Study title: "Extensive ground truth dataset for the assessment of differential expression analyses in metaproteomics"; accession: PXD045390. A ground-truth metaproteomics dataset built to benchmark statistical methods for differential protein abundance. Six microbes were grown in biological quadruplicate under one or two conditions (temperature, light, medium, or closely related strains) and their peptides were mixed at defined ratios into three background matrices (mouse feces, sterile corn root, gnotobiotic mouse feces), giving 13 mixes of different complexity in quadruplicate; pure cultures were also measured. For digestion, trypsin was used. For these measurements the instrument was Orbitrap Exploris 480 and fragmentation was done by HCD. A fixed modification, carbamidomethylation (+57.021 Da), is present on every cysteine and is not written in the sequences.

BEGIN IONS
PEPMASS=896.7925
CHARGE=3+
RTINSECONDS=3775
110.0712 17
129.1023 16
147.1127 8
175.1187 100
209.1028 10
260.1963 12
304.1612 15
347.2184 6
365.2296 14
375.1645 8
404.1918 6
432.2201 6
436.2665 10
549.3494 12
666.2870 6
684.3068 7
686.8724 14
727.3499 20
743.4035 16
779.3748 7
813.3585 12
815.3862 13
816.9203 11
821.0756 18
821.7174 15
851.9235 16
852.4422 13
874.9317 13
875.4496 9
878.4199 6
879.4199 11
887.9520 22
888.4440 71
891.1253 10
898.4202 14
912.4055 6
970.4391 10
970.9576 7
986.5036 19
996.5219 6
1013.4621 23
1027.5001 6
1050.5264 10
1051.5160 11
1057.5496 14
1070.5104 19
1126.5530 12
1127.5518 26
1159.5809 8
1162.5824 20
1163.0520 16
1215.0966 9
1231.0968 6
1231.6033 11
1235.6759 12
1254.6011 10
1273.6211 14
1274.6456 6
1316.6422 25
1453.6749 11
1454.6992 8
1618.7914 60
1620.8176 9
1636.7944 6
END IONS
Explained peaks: [(147.1127, "y1 +K"), (260.1963, "y2 +I"), (986.5036, "y9"), (1057.5496, "y10 +A"), (1316.6422, "y13 +GSD"), (1453.6749, "y14 +H"), (727.3499, "y14++"), (970.4391, "y19++"), (1070.5104, "y21++ +SI"), (1162.5824, "y23++ +AL"), (1231.0968, "y24++ +H"), (365.2296, "b3 +KVH"), (436.2665, "b4 +A"), (549.3494, "b5 +L"), (1235.6759, "b12"), (686.8724, "b13++ +H"), (851.9235, "b17++"), (1215.0966, "b24++"), (129.1023, "y1-H2O"), (743.4035, "y7-NH3"), (347.2184, "b3-H2O"), (891.1253, "p-NH3+++"), (110.0712, "immonium H"), (1231.6033, "y24++ iso1")]
Candidate peptides: {"KVHALSIGENSVHGSDAPETAAQEIK": "90%"}
Modified residues: none | Molecular formula: C114H186N34O41 | Share of listed intensity explained: 34% | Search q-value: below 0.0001 | Neutral mass: 2687.356 Da | Order not shown by the fragments: K1-V2, S6-I7, G8-V12, G14-D16, P18-E24